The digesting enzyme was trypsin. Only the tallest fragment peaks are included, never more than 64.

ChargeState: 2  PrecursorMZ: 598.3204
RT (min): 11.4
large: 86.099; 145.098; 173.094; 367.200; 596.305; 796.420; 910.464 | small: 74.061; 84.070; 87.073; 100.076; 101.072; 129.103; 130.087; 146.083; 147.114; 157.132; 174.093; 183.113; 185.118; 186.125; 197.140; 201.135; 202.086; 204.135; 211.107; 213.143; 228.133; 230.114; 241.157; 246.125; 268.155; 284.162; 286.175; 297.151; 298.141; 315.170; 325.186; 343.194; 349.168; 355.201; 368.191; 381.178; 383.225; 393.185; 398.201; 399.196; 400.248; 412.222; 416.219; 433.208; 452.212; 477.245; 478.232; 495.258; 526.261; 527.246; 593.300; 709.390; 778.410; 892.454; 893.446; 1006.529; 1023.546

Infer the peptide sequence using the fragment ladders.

Precursor: m/z 598.3204; charge: 2+; neutral mass: 1194.626 Da.

The y ladder begins at 19.018 (water plus a proton) and is read from the C-terminus:
y1 147.114: +128.096 = K
y2 204.135: +57.021 = G
y3 367.200: +163.065 = Y
y4 495.258: +128.058 = Q
y5 596.305: +101.047 = T
y6 709.390: +113.085 = L/I
y7 796.420: +87.030 = S
y8 910.464: +114.044 = N
y9 1023.546: +113.082 = L/I
From the last y ion up to MH+: 172.09 = tentatively A + T, order unknown

b fragments, read from the N-terminus, starting with one proton (1.007):
b2 173.094: +172.087 = tentatively A + T, order unknown
b3 286.175: +113.081 = L/I

Combined: [gap 172.087]LNSLTQYGK. These steps give only the mass of each gap. Any L could be I.

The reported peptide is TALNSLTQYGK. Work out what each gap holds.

Gap 172.087 -> TA (172.085)
Total: 1194.624 Da calculated, 1194.626 Da from the precursor.

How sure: 99%
Explained peaks: 145.098 [a2+]; 86.099 [immonium L/I]; 173.094 [b2+]; 910.464 [y8+]; 367.200 [y3+]; 596.305 [y5+]; 796.420 [y7+]; 101.072 [immonium Q]; 204.135 [y2+]; 1023.546 [y9+]; 228.133 [LN internal]; 74.061 [a1+]; 478.232 [y4-NH3+]; 709.390 [y6+]; 495.258 [y4+]; 230.114 [TQ internal]; 893.446 [y8-NH3+]; 129.103 [y1-H2O+]; 315.170 [LNS internal]; 147.114 [y1+]; 286.175 [b3+]; 202.086 [NS internal]; 186.125 [y2-H2O+]; 477.245 [y4-H2O+]; 1006.529 [y9-NH3+]; 892.454 [y8-H2O+]; 130.087 [y1-NH3+]; 355.201 [y6++]; 416.219 [NSLT internal]; 343.194 [LTQ internal]; 778.410 [y7-H2O+]; 325.186 [LTQ-H2O internal]